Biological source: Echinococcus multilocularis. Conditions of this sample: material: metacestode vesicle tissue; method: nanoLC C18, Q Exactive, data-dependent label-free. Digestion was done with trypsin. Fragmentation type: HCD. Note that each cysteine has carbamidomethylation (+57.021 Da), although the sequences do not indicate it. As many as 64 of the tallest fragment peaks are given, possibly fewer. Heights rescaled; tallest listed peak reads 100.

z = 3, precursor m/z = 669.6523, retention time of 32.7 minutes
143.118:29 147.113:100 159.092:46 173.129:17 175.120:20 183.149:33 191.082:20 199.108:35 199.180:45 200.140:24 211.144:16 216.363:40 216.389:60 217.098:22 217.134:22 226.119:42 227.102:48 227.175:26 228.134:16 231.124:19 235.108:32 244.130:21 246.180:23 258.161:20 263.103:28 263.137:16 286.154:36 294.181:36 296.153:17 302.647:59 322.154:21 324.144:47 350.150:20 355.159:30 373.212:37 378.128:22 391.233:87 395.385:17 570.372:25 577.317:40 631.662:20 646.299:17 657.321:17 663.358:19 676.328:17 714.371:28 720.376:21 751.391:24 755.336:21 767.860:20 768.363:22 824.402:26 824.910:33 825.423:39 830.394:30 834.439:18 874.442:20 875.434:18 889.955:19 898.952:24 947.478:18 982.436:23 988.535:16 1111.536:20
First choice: FDDKAVQDDMKHWPFK, 99%
Modifications: none
Chemical formula: C92H131N23O26S
Intensity explained: 24%
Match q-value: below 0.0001
Stretches of unproven order: F1-D2, K4-V6, Q7-K11
What each peak is:
| m/z | ion |
|---|---|
| 147.113 | y1 |
| 294.181 | y2 |
| 391.233 | y3 |
| 577.317 | y4 |
| 714.371 | y5 |
| 263.103 | b2 |
| 378.128 | b3 |
| 676.328 | b6 |
| 235.108 | a2 |
| 159.092 | imm. W |